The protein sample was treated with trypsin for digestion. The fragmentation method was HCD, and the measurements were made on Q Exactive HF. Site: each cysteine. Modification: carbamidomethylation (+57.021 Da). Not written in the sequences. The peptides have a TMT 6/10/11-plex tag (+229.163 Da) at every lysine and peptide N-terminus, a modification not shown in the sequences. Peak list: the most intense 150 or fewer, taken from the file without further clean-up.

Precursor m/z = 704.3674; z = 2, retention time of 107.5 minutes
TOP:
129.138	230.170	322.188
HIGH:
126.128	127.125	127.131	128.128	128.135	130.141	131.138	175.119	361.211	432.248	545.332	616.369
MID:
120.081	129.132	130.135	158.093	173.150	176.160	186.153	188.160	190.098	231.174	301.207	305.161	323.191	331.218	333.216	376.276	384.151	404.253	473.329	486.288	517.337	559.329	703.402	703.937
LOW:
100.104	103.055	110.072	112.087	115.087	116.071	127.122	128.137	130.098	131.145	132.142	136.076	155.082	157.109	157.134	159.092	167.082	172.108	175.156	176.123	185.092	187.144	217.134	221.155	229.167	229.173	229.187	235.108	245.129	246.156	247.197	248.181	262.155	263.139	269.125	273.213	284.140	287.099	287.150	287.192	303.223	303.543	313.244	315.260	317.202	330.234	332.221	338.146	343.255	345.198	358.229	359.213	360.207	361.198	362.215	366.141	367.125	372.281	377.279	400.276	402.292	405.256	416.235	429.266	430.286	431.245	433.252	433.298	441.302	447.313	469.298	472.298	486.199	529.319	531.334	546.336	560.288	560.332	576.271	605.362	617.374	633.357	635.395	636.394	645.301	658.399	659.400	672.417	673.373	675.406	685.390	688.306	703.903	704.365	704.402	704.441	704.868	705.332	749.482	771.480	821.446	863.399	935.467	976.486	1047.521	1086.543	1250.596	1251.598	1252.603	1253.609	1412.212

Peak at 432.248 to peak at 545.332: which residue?
The observed gap, 113.084, agrees with the residue mass of leucine or isoleucine (L/I), 113.084.

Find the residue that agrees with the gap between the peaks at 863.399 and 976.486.
It works out to 113.087, which fits leucine or isoleucine (L/I) (residue mass 113.084).

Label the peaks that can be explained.
175.12 -> y1, 322.19 -> y2, 863.40 -> y8, 976.49 -> y9, 1047.52 -> y10, 361.21 -> b1, 432.25 -> b2, 545.33 -> b3, 616.37 -> b4, 1086.54 -> b9, 157.11 -> y1-H2O, 158.09 -> y1-NH3, 305.16 -> y2-NH3, 688.31 -> y6-NH3, 685.39 -> b5-H2O, 333.22 -> a1, 404.25 -> a2, 517.34 -> a3, 704.37 -> precursor 2+, 155.08 -> internal PG, 167.08 -> internal SP-H2O, 185.09 -> internal SP, 269.13 -> internal PGN, 287.10 -> internal GND, 384.15 -> internal PGND, 112.09 -> immonium R-NH3, 120.08 -> immonium F, 230.17 -> tag ion, 126.13 -> tag reporter, 127.12 -> tag reporter, 127.13 -> tag reporter, 127.13 -> tag reporter, 128.13 -> tag reporter, 128.14 -> tag reporter, 128.14 -> tag reporter, 129.13 -> tag reporter, 129.14 -> tag reporter, 130.14 -> tag reporter, 130.14 -> tag reporter, 131.14 -> tag reporter, 131.15 -> tag reporter, 132.14 -> tag reporter M+1, 176.12 -> y1 M+1, 231.17 -> tag ion M+1, 323.19 -> y2 M+1, 362.22 -> b1 M+1, 405.26 -> a2 M+1, 433.25 -> b2 M+1, 546.34 -> b3 M+1, 617.37 -> b4 M+1, 704.87 -> precursor 2+ M+1

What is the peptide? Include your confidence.
MAIASPGNDFR
Match confidence: 99%
Probably mixed in: TVEVLTSAK (2+), giving 376.28 -> y1, 430.29 -> b2, 447.31 -> y2, 559.33 -> b3, 635.40 -> y4, 658.40 -> b4, 771.48 -> b5